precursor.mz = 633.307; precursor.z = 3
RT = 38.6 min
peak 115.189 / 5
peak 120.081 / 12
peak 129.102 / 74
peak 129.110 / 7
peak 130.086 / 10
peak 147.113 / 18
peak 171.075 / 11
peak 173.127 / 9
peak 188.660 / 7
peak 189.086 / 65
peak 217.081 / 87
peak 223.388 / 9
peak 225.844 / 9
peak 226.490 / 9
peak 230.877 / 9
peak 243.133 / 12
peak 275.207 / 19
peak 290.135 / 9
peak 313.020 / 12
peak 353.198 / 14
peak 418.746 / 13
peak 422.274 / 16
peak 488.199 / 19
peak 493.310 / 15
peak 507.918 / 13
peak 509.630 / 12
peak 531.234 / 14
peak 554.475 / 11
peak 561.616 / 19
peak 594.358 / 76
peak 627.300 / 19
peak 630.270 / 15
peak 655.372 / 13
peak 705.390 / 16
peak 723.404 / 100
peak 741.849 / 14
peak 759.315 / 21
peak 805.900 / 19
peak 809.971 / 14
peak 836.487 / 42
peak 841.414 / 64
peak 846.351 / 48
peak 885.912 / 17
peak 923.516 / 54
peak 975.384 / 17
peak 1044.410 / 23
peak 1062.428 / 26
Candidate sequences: {"SEAKDGEEESLQ[+0.9840]TAFKK": "very high"}
Calculated mass: 1896.8953 Da
Intensity explained: 80%
Backbone bonds with an ion: 13 of 16
From protein: Oxidative stress-responsive serine-rich protein 1 (OSER1, Q9NX31)
Position in protein: 3-19
Protein's organism: Homo sapiens
Measured neutral mass: 1896.899 Da
What each peak is: 120.081 -> imm(F) | 129.102 -> y1-H2O | 130.086 -> y1-NH3 | 147.113 -> y1 | 189.086 -> a2 | 217.081 -> b2 | 243.133 -> internal LQ[+0.9840] | 275.207 -> y2 | 353.198 -> y6-H2O++ | 418.746 -> y7++ | 422.274 -> y3 | 488.199 -> b9++ | 493.310 -> y4 | 531.234 -> b5 | 594.358 -> y5 | 627.300 -> prec-H2O+++ | 705.390 -> y6-H2O | 723.404 -> y6 | 741.849 -> y13++ | 805.900 -> y14++ | 836.487 -> y7 | 841.414 -> y15++ | 846.351 -> b8 | 923.516 -> y8 | 975.384 -> b9 | 1044.410 -> b10-H2O | 1062.428 -> b10

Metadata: Sampled organism(s): Homo sapiens. The peptides result from digestion with trypsin. Fragmentation mode: HCD.